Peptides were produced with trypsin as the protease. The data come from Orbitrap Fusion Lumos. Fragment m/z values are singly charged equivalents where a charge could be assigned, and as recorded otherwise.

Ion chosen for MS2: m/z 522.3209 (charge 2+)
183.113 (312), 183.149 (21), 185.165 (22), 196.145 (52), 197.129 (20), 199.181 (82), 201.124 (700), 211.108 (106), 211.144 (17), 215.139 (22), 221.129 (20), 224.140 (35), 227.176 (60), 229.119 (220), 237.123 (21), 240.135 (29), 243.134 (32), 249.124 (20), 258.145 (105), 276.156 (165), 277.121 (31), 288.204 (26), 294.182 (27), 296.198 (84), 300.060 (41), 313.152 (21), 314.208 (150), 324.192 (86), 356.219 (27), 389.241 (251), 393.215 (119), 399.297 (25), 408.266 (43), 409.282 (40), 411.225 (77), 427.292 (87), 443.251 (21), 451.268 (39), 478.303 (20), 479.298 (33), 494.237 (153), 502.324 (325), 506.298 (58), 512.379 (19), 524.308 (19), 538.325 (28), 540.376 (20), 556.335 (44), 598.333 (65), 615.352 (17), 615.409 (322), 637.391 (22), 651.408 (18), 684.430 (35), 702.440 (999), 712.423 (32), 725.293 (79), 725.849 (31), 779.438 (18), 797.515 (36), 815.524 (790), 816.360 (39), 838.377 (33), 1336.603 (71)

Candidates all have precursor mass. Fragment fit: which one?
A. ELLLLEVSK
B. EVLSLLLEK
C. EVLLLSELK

B, i.e. EVLSLLLEK. Matched b and y ions by option: 2 for A, 8 for B and 5 for C.

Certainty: 99%
Fragment assignments:
702.44 → y6
815.52 → y7
201.12 → a2
502.32 → y4
615.41 → y5
389.24 → y3
229.12 → b2
276.16 → y2
314.21 → a3
211.11 → b2-H2O
258.15 → y2-H2O
427.29 → int. LSLL
324.19 → b3-H2O
199.18 → int. LL-CO
411.23 → b4-H2O
227.18 → int. LL
408.27 → y7(2+)
797.52 → y7-H2O
684.43 → y6-H2O
243.13 → int. LE
356.22 → int. LLE
215.14 → int. LE-CO
637.39 → b6-H2O
524.31 → b5-H2O